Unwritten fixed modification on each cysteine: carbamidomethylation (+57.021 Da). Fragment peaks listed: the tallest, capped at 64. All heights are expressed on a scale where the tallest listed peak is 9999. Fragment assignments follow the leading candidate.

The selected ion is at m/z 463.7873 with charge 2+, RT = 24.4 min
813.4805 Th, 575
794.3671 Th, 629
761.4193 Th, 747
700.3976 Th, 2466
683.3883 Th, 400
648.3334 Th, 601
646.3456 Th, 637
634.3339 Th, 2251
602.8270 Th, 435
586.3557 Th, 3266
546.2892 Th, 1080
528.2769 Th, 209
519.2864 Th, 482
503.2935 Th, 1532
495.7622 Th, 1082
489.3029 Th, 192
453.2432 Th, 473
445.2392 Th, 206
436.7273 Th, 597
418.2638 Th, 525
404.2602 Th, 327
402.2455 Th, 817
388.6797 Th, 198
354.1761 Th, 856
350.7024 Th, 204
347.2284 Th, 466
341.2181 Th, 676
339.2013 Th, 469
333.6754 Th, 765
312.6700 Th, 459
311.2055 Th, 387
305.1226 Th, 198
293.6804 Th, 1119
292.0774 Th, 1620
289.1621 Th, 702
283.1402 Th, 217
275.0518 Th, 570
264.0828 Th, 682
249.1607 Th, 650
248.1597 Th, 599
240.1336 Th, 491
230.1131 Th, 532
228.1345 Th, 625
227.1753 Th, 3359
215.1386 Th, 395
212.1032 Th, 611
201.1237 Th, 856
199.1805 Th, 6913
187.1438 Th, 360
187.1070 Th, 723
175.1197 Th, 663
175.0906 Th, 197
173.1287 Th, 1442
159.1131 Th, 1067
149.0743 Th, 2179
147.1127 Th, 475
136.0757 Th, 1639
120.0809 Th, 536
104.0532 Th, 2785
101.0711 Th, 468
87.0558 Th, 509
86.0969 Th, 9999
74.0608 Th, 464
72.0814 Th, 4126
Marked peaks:
72.08 imm V
74.06 imm T
86.10 imm L/I
87.06 imm N
147.11 y1
199.18 a2
201.12 y4-NH3^2+
212.10 internal NP
227.18 b2
228.13 internal LN
240.13 internal PAA
248.16 y2
283.14 internal NPA
293.68 y6^2+
339.20 internal PAAV
341.22 b3
347.23 y3
350.70 y7^2+
354.18 internal NPAA
418.26 y4
489.30 y5
586.36 y6
700.40 y7
813.48 y8
Best match: ILNPAAVTK
Confidence: near certain
Elemental formula: C42H75N11O12
Calculated monoisotopic mass: 925.5597 Da
Intensity explained: 56%
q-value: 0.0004
Residues the ladder does not order: none
Probably co-isolated: VSLTTQLEDTKR, charge 3, m/z 464.26; its peaks: y1 175.12, b2 187.11, y3 404.26, y4 519.29, y5 648.33, y6 761.42

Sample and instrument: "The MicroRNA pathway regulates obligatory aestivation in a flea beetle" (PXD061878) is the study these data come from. The biological material was derived from Psylliodes chrysocephalus. Sample conditions: material: whole body, adult females (pool of 4). Proteins were digested with trypsin. Run on Q Exactive, fragmented with HCD.